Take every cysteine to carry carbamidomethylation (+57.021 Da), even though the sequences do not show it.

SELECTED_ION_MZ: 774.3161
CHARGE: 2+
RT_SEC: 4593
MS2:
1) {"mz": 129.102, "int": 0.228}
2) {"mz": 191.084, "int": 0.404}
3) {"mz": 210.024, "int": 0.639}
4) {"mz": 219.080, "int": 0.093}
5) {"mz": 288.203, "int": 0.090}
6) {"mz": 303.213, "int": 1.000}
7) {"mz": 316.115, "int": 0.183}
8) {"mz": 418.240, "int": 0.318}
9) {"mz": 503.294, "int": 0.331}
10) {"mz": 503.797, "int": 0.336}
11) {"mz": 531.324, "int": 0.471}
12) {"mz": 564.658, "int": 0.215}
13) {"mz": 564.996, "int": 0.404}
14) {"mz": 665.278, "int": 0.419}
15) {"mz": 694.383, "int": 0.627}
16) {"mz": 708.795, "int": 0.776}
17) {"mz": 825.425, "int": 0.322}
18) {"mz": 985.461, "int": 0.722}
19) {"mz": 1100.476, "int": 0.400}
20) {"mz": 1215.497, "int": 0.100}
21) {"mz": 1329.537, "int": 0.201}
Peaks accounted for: y2 +RK at 303.21, y3 +D at 418.24, y4 +L at 531.32, y5 +Y at 694.38, y6 +M at 825.43, y7 +C at 985.46, y8 +D at 1100.48, y9 +D at 1215.50, y10 +N at 1329.54, y10++ at 665.28, y11++ +S at 708.80, b2 +MS at 219.08, y1-H2O at 129.10, a2 at 191.08
Putative peptide: MSNDDCMYLDRK (confidence 99%)
Molecular formula: C61H98N18O23S3 | Error: -2.4 ppm | Intensity explained: 73% | Backbone bonds with an ion: 10 of 11 | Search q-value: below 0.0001 | Taxon: Pseudomonas putida

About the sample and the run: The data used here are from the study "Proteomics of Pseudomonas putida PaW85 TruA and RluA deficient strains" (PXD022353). In terms of species, the sample is from Pseudomonas putida KT2440. The protease used was trypsin. Measurements were performed with LTQ Orbitrap XL as the instrument.